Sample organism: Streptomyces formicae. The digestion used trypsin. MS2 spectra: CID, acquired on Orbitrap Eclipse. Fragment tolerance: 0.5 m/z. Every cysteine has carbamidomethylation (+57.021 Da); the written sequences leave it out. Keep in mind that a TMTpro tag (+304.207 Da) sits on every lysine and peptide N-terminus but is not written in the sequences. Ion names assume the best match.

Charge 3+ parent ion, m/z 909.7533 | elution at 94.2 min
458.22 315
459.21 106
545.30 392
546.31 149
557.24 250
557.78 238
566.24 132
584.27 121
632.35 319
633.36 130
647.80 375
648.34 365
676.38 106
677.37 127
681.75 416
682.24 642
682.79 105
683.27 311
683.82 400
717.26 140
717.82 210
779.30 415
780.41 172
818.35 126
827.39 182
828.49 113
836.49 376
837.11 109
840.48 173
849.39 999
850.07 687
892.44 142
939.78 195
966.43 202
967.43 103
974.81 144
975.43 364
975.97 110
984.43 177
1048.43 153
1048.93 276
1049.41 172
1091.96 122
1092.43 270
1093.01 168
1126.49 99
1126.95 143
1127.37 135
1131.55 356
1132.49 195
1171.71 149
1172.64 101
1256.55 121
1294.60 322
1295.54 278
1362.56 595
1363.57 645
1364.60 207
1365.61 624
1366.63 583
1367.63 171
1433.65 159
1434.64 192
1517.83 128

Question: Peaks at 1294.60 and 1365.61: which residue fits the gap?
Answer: The interval measures 71.01 and matches alanine (A), residue mass 71.04.

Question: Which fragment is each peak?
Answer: 458.22 (y3 +PWR) | 545.30 (y4 +S) | 632.35 (y5 +S) | 779.30 (y6 +F) | 1362.56 (y13) | 682.24 (y13 2+) | 1433.65 (y14 +A) | 717.82 (y14 2+) | 677.37 (b3 +ADW) | 840.48 (b4 +Y) | 984.43 (b6 +GS) | 1131.55 (b7 +F) | 1294.60 (b8 +Y) | 1365.61 (b9 +A) | 818.35 (b12 2+ +PDG) | 975.43 (b16 2+) | 1048.93 (b17 2+ +F) | 1092.43 (b18 2+ +S) | 1126.49 (b19-H2O 2+) | 1434.64 (a10) | 459.21 (y3 isotope) | 546.31 (y4 isotope) | 780.41 (y6 isotope) | 1132.49 (b7 isotope) | 1295.54 (b8 isotope) | 1366.63 (b9 isotope)

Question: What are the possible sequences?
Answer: ADWYGSFYAPDGGDAAFSSPWR
Probability: 0.99
Other contenders: none found

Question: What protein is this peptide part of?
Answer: Oxidoreductase (KY5_0336, A0A291Q1J1), residues 147 to 168.